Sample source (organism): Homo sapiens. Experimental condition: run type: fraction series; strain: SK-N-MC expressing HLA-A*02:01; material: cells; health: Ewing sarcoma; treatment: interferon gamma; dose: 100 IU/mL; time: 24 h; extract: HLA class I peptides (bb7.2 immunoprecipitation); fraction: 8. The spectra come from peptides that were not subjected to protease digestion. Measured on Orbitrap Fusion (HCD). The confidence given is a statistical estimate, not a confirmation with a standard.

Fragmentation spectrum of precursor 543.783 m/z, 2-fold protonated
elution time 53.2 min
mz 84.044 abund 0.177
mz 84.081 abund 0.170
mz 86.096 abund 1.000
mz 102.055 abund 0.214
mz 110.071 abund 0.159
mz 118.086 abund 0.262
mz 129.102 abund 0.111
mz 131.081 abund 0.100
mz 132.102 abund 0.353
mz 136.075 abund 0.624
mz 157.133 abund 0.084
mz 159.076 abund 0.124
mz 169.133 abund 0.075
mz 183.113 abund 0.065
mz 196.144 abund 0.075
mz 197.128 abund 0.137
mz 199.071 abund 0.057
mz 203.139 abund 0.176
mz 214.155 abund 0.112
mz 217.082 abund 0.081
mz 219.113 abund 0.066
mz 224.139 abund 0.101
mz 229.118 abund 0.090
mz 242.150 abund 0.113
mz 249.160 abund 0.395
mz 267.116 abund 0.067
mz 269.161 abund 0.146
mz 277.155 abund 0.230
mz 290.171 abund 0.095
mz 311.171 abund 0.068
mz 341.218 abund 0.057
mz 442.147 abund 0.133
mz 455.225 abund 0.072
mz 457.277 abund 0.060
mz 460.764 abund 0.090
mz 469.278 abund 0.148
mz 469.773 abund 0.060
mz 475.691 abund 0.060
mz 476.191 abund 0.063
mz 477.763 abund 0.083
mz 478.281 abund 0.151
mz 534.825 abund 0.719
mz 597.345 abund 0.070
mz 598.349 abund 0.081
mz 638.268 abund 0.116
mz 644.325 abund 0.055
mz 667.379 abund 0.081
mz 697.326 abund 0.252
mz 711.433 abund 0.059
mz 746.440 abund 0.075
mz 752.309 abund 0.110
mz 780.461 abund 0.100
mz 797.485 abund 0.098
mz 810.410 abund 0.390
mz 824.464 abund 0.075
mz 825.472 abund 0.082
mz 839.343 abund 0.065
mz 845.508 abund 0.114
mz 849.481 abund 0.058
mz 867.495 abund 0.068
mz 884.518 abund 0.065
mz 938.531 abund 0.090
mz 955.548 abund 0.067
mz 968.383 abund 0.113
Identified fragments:
132.102  y1
269.161  y2
455.225  y4
697.326  y6
810.410  y7
277.155  b2
219.113  y4-H2O(2+)
249.160  a2
341.218  int(LIN)
469.278  int(LINQ)
84.044  imm E-H2O
86.096  imm L/I
102.055  imm E
110.071  imm H
136.075  imm Y
Matches:
- YLINQGEHL - firm
PTMs: none | Elemental formula: C49H75N13O15 | Theoretical neutral mass: 1085.5506 Da | Share of listed intensity explained: 45% | Bond coverage: 5 of 8 | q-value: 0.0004 | Organism: Homo sapiens | Observed mass: 1085.551 Da | Residues the ladder does not order: Y1-L2, N4-Q5, G6-E7
Probable co-eluting peptide: YMM[Oxidation]PVNSEV/2 at m/z 543.24, with y1 118.086, b3 442.147, b5 638.268, y6 644.325, b6 752.309, b7 839.343, b8 968.383